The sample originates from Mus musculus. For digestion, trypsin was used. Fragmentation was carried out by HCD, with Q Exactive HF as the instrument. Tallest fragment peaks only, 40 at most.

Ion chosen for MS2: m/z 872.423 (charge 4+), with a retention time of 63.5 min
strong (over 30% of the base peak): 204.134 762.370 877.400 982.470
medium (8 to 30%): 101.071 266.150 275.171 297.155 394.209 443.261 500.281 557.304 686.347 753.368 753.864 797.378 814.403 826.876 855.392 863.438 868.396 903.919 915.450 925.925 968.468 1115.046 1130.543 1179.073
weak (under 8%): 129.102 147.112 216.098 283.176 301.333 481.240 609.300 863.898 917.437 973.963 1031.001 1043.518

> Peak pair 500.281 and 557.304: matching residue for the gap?
gap=57.023; residue=glycine (G); residue mass=57.021

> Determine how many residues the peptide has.
Length: 34 residues.

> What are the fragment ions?
y1 +K 147.112 | y2 +G 204.134 | y3 +A 275.171 | y5 +PA 443.261 | y6 +G 500.281 | y7 +G 557.304 | y8 +E 686.347 | y10 +TQ 915.450 | y11 +Q 1043.518 | y12 +S 1130.543 | b4 297.155 | b15^2 826.876 | b16^2 +T 877.400 | b17^2 +P 925.925 | b18^2 +L 982.470 | b19^2 +P 1031.001 | b21^2 +PA 1115.046 | b22^2 +Q 1179.073 | y1-18 129.102 | y9-17 797.378 | y16-18^2 753.368 | y16-17^2 753.864 | b16-18^2 868.396 | b18-17^2 973.963 | a2 101.071 | int(QS) 216.098 | int(PPA) 266.150 | int(PPAQ) 394.209 | int(PPAQS) 481.240 | int(PPAQSQ) 609.300

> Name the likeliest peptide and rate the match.
AGPAWMVTRTEGHEETPLPPAQSQTQEGGPAAGK (0.99)